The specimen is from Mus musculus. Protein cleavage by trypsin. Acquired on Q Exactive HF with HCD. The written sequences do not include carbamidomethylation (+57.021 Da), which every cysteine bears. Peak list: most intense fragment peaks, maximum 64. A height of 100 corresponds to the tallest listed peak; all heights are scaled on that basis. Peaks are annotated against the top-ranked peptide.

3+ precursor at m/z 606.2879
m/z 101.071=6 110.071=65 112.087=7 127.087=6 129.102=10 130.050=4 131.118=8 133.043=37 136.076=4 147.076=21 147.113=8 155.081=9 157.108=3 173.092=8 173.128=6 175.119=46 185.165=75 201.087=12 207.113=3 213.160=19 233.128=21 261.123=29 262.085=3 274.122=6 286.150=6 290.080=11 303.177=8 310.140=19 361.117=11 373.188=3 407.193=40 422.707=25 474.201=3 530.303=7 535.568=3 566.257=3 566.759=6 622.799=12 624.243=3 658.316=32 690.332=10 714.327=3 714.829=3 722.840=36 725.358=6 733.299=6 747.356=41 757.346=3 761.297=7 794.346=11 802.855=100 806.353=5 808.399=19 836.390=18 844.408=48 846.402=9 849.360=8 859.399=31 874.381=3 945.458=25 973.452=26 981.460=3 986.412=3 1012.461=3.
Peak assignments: no assignments
Plausible peptides: none found
Observed mass: 1815.842 Da